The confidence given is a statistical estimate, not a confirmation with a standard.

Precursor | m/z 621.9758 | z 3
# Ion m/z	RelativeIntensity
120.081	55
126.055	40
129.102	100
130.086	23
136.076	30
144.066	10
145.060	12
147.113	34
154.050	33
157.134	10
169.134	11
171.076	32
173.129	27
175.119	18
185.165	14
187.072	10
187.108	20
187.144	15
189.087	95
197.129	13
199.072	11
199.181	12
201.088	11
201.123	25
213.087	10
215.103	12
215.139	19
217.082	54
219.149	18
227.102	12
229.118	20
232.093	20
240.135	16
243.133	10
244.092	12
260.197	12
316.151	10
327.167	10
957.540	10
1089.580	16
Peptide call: SESGSLDVDQETKDLLK
Match confidence: 0.90
Alternatives: nothing close
Chemical formula: C77H130N20O33; Calculated monoisotopic mass: 1862.9109 Da; Precursor error: -2.9 ppm; Share of listed intensity explained: 42%; Protein match: Ribosomal protein S17e (AA0117_g1326, A0A177DY93); Residues: 97-113; Precursor neutral mass: 1862.906 Da; Termini: one end was not made by the enzyme; Residues the ladder does not order: S1-E2, S3-V8, D9-D14
Identified fragments:
129.10,y1-18
130.09,y1-17
147.11,y1
187.14,y3^2
189.09,a2
199.07,b2-18
217.08,b2
232.09,SGS internal
260.20,y2
316.15,SLD internal
1089.58,y9

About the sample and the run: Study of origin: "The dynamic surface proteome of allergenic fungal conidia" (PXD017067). The study profiles surface-exposed and secreted proteins of allergenic fungal conidia by trypsin shaving, comparing the Aspergillus fumigatus surface proteome across growth temperatures and germination stages, and extends the comparison to Alternaria alternata, Penicillium rubens and Cladosporium herbarum. Sample details: organism: Alternaria alternata; material: resting conidia. Protease for the digest: trypsin. Spectrometer: Q Exactive.